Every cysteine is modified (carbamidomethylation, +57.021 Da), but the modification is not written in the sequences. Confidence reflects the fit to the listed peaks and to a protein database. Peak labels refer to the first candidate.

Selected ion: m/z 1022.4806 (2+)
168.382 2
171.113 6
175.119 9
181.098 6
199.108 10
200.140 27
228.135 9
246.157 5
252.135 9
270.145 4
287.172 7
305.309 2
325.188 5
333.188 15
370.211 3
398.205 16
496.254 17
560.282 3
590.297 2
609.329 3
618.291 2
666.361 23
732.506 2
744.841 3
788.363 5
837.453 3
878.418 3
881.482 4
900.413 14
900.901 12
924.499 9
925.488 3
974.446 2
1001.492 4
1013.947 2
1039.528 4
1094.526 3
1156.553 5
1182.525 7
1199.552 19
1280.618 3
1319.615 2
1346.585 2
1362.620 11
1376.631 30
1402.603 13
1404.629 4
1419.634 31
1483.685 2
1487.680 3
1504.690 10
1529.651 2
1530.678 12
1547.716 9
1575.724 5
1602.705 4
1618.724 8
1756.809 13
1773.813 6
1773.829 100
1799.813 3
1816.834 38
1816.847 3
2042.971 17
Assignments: 171.113 internal-GL, 175.119 y1, 181.098 internal-PT-H2O, 199.108 internal-PT, 200.140 a2, 228.135 b2, 246.157 y2, 252.135 internal-PTA-H2O, 270.145 internal-PTA, 325.188 b3, 333.188 y3, 398.205 internal-PTAQ, 496.254 y4, 609.329 y5, 618.291 internal-PTAQGY, 666.361 y6, 837.453 y7, 900.413 y16-NH3²⁺, 924.499 y8, 1039.528 y9, 1182.525 y10-NH3, 1199.552 y10, 1362.620 y11, 1402.603 y12-NH3, 1419.634 y12, 1530.678 b14-H2O, 1547.716 y13, 1618.724 y14, 1799.813 y16-NH3, 1816.834 y16
Interpretation: NLPTAQGYCDSK[Carbamyl]GLYSAR
Assignment confidence: fairly high
Competing matches: none
Molecular formula: C86H134N26O30S | Calculated mass: 2042.9480 Da | Mass error: -0.7 ppm | Matched intensity: 56% | Neutral mass: 2042.947 Da

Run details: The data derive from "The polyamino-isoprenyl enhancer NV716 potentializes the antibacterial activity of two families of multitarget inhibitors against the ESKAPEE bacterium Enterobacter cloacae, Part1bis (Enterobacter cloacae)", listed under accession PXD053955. The sample analysed here came from Enterobacter cloacae. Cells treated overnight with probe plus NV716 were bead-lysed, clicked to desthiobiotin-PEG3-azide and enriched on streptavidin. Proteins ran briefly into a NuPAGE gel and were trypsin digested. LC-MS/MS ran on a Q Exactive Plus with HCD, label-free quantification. Sample conditions: strain: ATCC 23355; material: cell lysate; extract: streptavidin enrichment of click-labelled proteins. Cleavage enzyme: trypsin. The measurements were made on Q Exactive Plus. Fragment peaks have been charge-reduced to 1+ wherever their charge could be determined.